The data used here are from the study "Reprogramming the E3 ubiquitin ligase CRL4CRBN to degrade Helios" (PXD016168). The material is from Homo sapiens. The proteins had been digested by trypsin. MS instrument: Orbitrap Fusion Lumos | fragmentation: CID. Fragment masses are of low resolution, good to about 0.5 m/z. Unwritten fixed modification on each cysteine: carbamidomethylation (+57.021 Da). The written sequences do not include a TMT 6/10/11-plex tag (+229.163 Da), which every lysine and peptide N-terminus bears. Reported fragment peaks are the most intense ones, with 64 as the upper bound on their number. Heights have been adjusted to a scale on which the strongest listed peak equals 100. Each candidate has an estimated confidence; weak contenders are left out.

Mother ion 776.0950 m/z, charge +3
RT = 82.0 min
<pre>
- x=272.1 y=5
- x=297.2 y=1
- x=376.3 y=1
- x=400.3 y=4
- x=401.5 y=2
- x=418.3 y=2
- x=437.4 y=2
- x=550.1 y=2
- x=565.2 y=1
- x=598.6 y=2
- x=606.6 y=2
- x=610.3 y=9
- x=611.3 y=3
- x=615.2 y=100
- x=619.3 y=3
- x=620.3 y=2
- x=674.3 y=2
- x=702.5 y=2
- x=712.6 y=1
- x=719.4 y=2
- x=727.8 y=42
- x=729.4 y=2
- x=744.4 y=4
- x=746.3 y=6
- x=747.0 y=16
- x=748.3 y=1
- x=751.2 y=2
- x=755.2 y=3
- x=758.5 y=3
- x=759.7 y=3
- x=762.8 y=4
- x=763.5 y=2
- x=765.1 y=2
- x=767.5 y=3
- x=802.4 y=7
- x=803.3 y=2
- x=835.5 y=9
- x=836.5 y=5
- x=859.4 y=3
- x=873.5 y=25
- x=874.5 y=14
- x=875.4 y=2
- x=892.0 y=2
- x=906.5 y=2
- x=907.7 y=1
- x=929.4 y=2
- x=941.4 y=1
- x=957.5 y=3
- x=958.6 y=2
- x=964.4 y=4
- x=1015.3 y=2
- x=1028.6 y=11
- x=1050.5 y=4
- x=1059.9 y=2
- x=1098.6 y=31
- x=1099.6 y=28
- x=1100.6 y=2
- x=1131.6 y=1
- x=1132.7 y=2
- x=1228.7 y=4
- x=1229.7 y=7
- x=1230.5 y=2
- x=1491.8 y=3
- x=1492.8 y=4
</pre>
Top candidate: ETTLQAPQPPQAPQPLQPR [firm, 99%]
Elemental formula: C100[13C]4H169N28[15N]O31; Precursor error: -0.5 ppm; Bonds covered: 10 of 18
Peak assignments:
<pre>
- x=272.1 y=5 <y2>
- x=297.2 y=1 <n/a>
- x=376.3 y=1 <n/a>
- x=400.3 y=4 <y3>
- x=401.5 y=2 <n/a>
- x=418.3 y=2 <y7 2+>
- x=437.4 y=2 <n/a>
- x=550.1 y=2 <n/a>
- x=565.2 y=1 <n/a>
- x=598.6 y=2 <n/a>
- x=606.6 y=2 <n/a>
- x=610.3 y=9 <y5>
- x=611.3 y=3 <y5 isotope>
- x=615.2 y=100 <y11 2+>
- x=619.3 y=3 <n/a>
- x=620.3 y=2 <n/a>
- x=674.3 y=2 <b4>
- x=702.5 y=2 <n/a>
- x=712.6 y=1 <n/a>
- x=719.4 y=2 <n/a>
- x=727.8 y=42 <y13 2+>
- x=729.4 y=2 <n/a>
- x=744.4 y=4 <n/a>
- x=746.3 y=6 <b12 2+>
- x=747.0 y=16 <n/a>
- x=748.3 y=1 <n/a>
- x=751.2 y=2 <n/a>
- x=755.2 y=3 <n/a>
- x=758.5 y=3 <n/a>
- x=759.7 y=3 <n/a>
- x=762.8 y=4 <y14 2+>
- x=763.5 y=2 <n/a>
- x=765.1 y=2 <n/a>
- x=767.5 y=3 <n/a>
- x=802.4 y=7 <b5>
- x=803.3 y=2 <b5 isotope>
- x=835.5 y=9 <y7>
- x=836.5 y=5 <y7 isotope>
- x=859.4 y=3 <n/a>
- x=873.5 y=25 <b6>
- x=874.5 y=14 <b6 isotope>
- x=875.4 y=2 <n/a>
- x=892.0 y=2 <n/a>
- x=906.5 y=2 <y8>
- x=907.7 y=1 <n/a>
- x=929.4 y=2 <n/a>
- x=941.4 y=1 <n/a>
- x=957.5 y=3 <n/a>
- x=958.6 y=2 <n/a>
- x=964.4 y=4 <n/a>
- x=1015.3 y=2 <n/a>
- x=1028.6 y=11 <n/a>
- x=1050.5 y=4 <n/a>
- x=1059.9 y=2 <n/a>
- x=1098.6 y=31 <b8>
- x=1099.6 y=28 <n/a>
- x=1100.6 y=2 <n/a>
- x=1131.6 y=1 <y10>
- x=1132.7 y=2 <n/a>
- x=1228.7 y=4 <y11>
- x=1229.7 y=7 <n/a>
- x=1230.5 y=2 <n/a>
- x=1491.8 y=3 <b12>
- x=1492.8 y=4 <n/a>
</pre>